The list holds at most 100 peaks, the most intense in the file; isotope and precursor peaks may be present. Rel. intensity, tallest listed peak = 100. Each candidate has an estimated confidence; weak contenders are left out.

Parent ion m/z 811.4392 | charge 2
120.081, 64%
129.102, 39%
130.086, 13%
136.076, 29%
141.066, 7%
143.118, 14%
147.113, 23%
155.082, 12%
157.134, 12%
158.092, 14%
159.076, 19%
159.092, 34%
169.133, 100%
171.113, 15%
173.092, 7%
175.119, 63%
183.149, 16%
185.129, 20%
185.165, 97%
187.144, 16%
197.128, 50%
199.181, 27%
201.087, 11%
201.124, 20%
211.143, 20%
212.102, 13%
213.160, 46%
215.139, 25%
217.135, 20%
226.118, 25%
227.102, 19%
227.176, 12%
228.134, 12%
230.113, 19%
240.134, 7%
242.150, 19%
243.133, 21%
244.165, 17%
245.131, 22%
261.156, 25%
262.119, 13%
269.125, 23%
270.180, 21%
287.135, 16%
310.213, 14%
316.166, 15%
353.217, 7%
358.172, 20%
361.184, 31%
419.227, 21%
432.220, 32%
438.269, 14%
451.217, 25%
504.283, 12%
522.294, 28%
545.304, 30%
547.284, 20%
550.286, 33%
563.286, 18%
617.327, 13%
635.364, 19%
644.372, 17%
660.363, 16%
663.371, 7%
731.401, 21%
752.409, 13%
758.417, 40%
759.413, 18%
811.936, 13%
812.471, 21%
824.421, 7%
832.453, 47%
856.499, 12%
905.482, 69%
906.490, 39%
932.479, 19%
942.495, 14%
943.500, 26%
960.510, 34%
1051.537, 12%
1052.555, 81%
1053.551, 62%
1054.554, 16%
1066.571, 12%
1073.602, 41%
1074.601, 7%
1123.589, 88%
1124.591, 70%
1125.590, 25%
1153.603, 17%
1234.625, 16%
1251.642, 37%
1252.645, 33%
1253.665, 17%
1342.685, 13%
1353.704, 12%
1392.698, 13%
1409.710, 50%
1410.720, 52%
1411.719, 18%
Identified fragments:
175.119,y1
361.184,y3
432.220,y4
545.304,y5
644.372,y6
758.417,y7
905.482,y8
1052.555,y9
1123.589,y10
1251.642,y11
1409.710,y13
213.160,b2
270.180,b3
158.092,y1-NH3
287.135,y2-NH3
1234.625,y11-NH3
617.327,y11-H2O²⁺
1392.698,y13-NH3
353.217,b4-H2O
185.165,a2
242.150,int. LAG
358.172,int. GTQA
120.081,immonium F
906.490,y8 isotope
1053.551,y9 isotope
1054.554,y9 2nd isotope
1124.591,y10 isotope
1125.590,y10 2nd isotope
1252.645,y11 isotope
1410.720,y13 isotope
1411.719,y13 2nd isotope
Assignment: IVGTQAFFNVLAGER - 99%
PTMs: none; Elemental formula: C74H116N20O21; Theoretical neutral mass: 1620.8624 Da; Mass error: +0.9 ppm; Matched intensity: 46%; Backbone bonds with an ion: 12 of 14; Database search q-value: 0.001; Measured neutral mass: 1620.864 Da; Cleavage: one end was not made by the enzyme; Order not fixed by the main ion series: I1-V2, G13-E14

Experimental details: Protease for the digest: trypsin. The instrument was Q Exactive.